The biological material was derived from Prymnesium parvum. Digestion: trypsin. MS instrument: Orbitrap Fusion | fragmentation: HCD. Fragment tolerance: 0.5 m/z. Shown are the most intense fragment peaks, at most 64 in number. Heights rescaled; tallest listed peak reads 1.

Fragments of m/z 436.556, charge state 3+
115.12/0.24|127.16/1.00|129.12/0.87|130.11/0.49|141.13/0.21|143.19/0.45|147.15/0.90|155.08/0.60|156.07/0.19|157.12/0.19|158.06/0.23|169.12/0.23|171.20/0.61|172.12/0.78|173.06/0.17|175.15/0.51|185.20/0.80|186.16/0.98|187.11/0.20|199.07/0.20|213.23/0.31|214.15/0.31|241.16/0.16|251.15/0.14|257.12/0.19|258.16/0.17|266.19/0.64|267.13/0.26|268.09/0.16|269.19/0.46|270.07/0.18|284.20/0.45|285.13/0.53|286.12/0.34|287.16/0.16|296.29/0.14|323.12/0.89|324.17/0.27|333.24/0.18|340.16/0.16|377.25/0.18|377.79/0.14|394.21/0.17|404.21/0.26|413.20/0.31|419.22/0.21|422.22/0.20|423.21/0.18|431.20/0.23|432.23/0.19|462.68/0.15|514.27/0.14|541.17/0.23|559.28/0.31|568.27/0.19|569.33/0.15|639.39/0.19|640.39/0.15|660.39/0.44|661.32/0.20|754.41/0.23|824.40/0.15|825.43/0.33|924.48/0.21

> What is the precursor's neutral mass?
1306.646 Da, calculated as (m/z − 1.00728) × 3.

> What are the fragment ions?
y1 = 147.15, y1-H2O = 129.12, b2 = 172.12, y2-H2O = 266.19, b6-H2O^2+ or b3-NH3 = 269.19, y2 = 284.20, y7^2+ or y3-H2O = 413.20, y3 = 431.20, y5 = 639.39, y4 = 568.27, y6^2+ = 377.25, y8^2+ = 462.68, y7 = 824.40

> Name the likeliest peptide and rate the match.
  GNNVVANAHFHK (99%)

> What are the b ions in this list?
b2.

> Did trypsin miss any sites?
Zero.

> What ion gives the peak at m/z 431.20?
At m/z 431.20: y3, corresponding to the last 3 residues (FHK), charge 1+.